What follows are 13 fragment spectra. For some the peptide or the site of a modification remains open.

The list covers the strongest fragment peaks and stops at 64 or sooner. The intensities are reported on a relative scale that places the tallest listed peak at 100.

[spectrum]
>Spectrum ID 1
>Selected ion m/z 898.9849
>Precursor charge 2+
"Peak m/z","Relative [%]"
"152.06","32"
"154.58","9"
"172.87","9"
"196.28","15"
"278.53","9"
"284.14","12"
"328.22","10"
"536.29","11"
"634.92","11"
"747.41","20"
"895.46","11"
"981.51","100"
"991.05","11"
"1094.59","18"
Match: LITSSEAISFPTNIFR with an M+1 precursor
ID confidence: 90%
Alternatives: n/a
Formula: C82H130N20O25 | Organism: Caenorhabditis elegans
Peak labels: b3 (328.22) | y6 (747.41) | y8 (981.51) | y9 (1094.59)

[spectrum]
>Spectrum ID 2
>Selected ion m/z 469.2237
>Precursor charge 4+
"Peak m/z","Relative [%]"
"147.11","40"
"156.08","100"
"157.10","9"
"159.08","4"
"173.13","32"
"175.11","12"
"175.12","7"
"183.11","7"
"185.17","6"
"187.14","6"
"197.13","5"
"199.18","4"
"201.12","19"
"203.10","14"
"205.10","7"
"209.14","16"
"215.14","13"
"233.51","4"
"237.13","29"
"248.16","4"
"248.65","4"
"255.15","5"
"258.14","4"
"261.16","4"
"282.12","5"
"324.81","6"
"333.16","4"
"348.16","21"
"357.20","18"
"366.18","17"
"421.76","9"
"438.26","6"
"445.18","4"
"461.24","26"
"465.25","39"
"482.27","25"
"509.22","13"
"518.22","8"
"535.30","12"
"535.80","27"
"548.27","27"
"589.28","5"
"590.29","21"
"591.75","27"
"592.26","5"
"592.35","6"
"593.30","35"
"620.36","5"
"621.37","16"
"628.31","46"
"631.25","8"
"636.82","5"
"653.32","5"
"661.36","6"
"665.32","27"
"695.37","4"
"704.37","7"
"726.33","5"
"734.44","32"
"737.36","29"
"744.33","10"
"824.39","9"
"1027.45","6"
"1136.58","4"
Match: HVEVQVFGDHHGNYVH
ID confidence: 99%
Alternatives: n/a
Formula: C84H116N26O24 | Precursor mass error: +0.1 ppm | Organism: Caenorhabditis elegans | Cleavage: one end was not made by the enzyme
Peak labels: y1 (156.08) | a2 (209.14) | b2 (237.13) | y2 (255.15) | b3-H2O (348.16) | b3 (366.18) | b4 (465.25) | y9-H2O++ (509.22) | y9++ (518.22) | y5 (589.28) | y10++ (591.75) | b5 (593.30) | y6 (726.33)

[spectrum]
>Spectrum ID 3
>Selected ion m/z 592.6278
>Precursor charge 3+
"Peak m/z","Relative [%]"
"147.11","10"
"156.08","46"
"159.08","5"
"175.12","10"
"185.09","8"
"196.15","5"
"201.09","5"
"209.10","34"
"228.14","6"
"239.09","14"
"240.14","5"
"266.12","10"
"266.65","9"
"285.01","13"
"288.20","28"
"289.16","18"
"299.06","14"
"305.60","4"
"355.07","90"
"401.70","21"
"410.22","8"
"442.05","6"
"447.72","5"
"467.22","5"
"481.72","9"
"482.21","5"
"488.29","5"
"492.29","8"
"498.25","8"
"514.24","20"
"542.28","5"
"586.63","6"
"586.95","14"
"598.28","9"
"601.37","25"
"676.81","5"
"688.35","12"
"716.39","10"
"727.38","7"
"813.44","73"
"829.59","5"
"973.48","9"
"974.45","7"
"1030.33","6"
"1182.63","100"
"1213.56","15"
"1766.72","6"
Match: HAITHQNC[Carbamidomethyl]PDIAELR with an M+1 precursor
ID confidence: 99%
Alternatives: n/a
Formula: C74H119N25O24S | Organism: Caenorhabditis elegans
Peak labels: y1 (175.12) | b2 (209.10) | y2 (288.20) | b7++ (401.70) | b8++ (481.72) | y4 (488.29) | b5-H2O (542.28) | precursor-NH3+++ (586.63) | y5 (601.37) | y11++ (676.81) | b6 (688.35) | y6 (716.39) | y7 (813.44) | y8 (973.48)

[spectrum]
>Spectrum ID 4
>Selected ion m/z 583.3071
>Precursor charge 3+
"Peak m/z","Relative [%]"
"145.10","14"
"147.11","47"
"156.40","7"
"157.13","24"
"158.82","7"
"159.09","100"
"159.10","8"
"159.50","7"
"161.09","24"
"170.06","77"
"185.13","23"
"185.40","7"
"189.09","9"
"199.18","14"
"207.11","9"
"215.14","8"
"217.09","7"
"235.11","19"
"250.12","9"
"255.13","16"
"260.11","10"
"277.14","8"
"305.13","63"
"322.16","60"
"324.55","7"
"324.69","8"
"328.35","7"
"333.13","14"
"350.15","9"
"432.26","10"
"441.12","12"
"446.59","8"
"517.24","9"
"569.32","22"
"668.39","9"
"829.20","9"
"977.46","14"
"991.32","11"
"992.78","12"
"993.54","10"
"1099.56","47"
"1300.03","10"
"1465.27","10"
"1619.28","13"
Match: WYALLTDNTVHWVK with an M+2 precursor
ID confidence: 99%
Alternatives: n/a
Formula: C84H120N20O21 | Organism: Caenorhabditis elegans
Peak labels: y1 (147.11) | imm. W (159.09) | a2 (322.16) | b2 (350.15) | y3 (432.26) | y4 (569.32) | y5 (668.39) | b8 (977.46) | y9 (1099.56)

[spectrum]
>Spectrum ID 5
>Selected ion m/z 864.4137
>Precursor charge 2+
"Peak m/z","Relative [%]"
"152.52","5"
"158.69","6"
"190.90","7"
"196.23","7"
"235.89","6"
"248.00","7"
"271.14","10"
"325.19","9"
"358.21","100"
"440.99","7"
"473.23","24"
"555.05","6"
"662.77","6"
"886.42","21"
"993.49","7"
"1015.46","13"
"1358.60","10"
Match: AAVGASQQEGGAEVDPNK
ID confidence: 90%
Alternatives: n/a
Formula: C70H114N22O29 | Precursor mass error: +0.4 ppm | Organism: Caenorhabditis elegans | Cleavage: one end was not made by the enzyme
Peak labels: y3 (358.21) | y4 (473.23) | y9 (886.42) | y10 (1015.46) | y13 (1358.60)

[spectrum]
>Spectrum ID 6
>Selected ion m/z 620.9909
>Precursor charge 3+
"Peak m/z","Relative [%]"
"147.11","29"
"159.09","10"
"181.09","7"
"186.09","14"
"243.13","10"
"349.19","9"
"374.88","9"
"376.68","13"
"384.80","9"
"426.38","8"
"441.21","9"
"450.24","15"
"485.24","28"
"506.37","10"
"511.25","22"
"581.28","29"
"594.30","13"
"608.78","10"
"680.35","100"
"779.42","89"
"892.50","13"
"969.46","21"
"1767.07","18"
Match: PGEQVTTGQALVVMTAMK
ID confidence: 90%
Alternatives: n/a
Formula: C79H137N21O26S2 | Precursor mass error: +1.3 ppm | Organism: Caenorhabditis elegans
Peak labels: y1 (147.11) | int. GQ (186.09) | y3 (349.19) | y4 (450.24) | b5 (511.25) | y5 (581.28) | y6 (680.35) | y7 (779.42) | y8 (892.50) | b10 (969.46)

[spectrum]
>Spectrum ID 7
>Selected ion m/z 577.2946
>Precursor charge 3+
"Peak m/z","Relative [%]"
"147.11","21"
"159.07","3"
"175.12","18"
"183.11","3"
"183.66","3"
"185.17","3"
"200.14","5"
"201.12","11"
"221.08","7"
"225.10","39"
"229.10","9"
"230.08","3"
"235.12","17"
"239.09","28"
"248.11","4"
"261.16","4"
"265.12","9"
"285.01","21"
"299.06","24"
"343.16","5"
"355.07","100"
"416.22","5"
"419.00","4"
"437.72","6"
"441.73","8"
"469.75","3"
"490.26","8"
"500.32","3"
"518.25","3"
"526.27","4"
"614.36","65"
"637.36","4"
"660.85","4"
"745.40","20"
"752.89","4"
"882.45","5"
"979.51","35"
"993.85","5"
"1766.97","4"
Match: HSPSPMLPHMPITQR with an M+1 precursor
ID confidence: 99%
Alternatives: n/a
Formula: C75H121N23O20S2 | Organism: Caenorhabditis elegans
Peak labels: y1 (175.12) | b2 (225.10) | y7++ (441.73) | y8++ (490.26) | int. PSPML (526.27) | y5 (614.36) | y11++ (660.85) | y6 (745.40) | y13++ (752.89) | y7 (882.45) | y8 (979.51)

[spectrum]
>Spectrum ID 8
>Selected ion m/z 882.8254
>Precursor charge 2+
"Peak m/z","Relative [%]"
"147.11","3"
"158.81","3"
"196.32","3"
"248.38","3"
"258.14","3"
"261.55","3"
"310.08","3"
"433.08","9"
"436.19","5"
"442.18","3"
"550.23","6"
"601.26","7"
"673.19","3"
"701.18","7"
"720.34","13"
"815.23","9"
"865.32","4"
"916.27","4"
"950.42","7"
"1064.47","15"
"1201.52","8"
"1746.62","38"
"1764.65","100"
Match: C[Pyro-carbamidomethyl]EC[Carbamidomethyl]MHNTEGLNC[Carbamidomethyl]EK
ID confidence: 75%
Alternatives: anything else (confidence 25%)
Peak labels: y1 (147.11) | y2-H2O (258.14) | b3 (433.08) | y3 (436.19) | y4 (550.23) | y10++ (601.26) | a5 (673.19) | b5 (701.18) | y6 (720.34) | b6 (815.23) | b7 (916.27) | y8 (950.42) | y9 (1064.47) | y10 (1201.52) | precursor (1764.65)

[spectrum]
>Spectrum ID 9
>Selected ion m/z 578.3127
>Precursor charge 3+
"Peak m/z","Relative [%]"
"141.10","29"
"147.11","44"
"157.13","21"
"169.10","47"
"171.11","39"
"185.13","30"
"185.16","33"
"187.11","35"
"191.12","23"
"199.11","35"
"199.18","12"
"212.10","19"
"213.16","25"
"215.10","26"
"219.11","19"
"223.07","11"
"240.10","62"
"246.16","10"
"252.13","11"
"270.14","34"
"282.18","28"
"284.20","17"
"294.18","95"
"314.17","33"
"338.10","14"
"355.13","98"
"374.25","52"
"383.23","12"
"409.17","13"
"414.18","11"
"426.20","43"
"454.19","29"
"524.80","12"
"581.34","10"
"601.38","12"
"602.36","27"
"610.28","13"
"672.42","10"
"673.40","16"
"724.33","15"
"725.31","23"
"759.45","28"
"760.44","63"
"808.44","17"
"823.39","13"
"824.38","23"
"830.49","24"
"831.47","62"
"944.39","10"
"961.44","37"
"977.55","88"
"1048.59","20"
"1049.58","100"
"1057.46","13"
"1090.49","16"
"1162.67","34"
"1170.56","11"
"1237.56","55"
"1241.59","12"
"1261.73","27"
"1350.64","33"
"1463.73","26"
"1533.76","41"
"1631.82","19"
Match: EQDVVIAFASALN[Deamidated]ARK
ID confidence: 90%
Alternatives: n/a
Formula: C76H125N21O25 | Precursor mass error: +0.4 ppm | Organism: Caenorhabditis elegans
Peak labels: y1 (147.11) | b2-H2O (240.10) | int. VIA (284.20) | int. DVV (314.17) | b3-H2O (355.13) | y3 (374.25) | b4-H2O (454.19) | y5 (602.36) | y6 (673.40) | y7 (760.44) | y8 (831.47) | y10 (1049.58) | y11 (1162.67) | y12 (1261.73)

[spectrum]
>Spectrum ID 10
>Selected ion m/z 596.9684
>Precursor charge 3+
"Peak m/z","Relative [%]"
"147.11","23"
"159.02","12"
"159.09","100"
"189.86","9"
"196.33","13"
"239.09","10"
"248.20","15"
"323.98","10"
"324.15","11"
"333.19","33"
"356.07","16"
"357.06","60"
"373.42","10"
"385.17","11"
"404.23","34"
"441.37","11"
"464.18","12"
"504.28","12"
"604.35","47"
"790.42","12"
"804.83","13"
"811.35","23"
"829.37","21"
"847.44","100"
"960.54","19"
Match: APATDGSGTALGWTVAWK
ID confidence: 90%
Alternatives: n/a
Formula: C81H121N21O25 | Precursor mass error: -0.5 ppm | Organism: Streptomyces avidinii | Cleavage: one end was not made by the enzyme
Peak labels: y1 (147.11) | imm. W (159.09) | y2 (333.19) | int. PATD (385.17) | y3 (404.23) | y5 (604.35) | y6 (790.42) | b10-H2O (811.35) | b10 (829.37) | y7 (847.44)

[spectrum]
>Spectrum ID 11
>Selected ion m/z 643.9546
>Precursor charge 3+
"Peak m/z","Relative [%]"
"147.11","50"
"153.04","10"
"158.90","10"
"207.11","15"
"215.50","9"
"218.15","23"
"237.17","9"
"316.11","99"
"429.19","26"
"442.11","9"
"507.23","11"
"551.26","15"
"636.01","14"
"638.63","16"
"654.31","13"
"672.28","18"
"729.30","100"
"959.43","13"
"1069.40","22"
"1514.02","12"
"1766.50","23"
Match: AATGEEISAEELGGADLHC[Carbamidomethyl]
ID confidence: 90%
Alternatives: n/a
Formula: C78H124N22O33S | Precursor mass error: -0.1 ppm | Organism: Caenorhabditis elegans | Cleavage: one end was not made by the enzyme
Peak labels: y2 (316.11) | y3 (429.19) | b7-H2O (654.31) | y6 (672.28) | y7 (729.30) | b10 (959.43)

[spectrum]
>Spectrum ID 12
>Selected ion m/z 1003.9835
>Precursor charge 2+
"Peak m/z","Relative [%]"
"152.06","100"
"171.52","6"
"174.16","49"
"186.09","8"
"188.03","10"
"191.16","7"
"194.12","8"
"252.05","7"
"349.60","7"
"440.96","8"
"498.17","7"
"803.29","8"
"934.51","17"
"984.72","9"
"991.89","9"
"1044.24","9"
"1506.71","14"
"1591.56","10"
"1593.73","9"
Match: NANLSQEDAEPMYVGLVR with an M+1 precursor
ID confidence: 45%
Alternatives: NAN[Deamidated]LSQEDAEPMYVGLVR (confidence 10%); anything else (confidence 45%)
Peak labels (best match): b2 (186.09) | y8 (934.51) | y13 (1506.71) | y14 (1593.73)

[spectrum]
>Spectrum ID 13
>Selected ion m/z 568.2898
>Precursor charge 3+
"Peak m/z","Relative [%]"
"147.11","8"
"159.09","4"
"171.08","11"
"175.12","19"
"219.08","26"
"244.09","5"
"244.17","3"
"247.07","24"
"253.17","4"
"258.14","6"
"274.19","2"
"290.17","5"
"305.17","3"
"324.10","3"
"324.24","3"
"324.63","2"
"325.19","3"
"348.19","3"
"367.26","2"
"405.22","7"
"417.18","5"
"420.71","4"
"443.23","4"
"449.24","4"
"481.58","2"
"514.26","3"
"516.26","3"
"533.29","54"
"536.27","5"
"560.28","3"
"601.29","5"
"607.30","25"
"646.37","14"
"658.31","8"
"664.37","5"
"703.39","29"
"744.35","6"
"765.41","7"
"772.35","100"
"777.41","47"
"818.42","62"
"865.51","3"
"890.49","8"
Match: IRDESGNLN[Deamidated]GIQMVR
ID confidence: 90%
Alternatives: n/a
Formula: C69H119N23O25S | Precursor mass error: +0.4 ppm | Organism: Caenorhabditis elegans
Peak labels: y1 (175.12) | b2-NH3 (253.17) | y2 (274.19) | y3 (405.22) | b8++ (443.23) | b4 (514.26) | y4-NH3 (516.26) | y4 (533.29) | b5 (601.29) | y5 (646.37) | b6 (658.31) | y6 (703.39) | b7 (772.35) | y7 (818.42)

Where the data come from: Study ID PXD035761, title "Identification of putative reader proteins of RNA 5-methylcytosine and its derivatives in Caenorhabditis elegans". Species of origin: Caenorhabditis elegans. The sample was digested using trypsin. The spectra were recorded on Q Exactive. Multiply charged fragments may be listed at their singly charged m/z, since the data were charge-deconvoluted.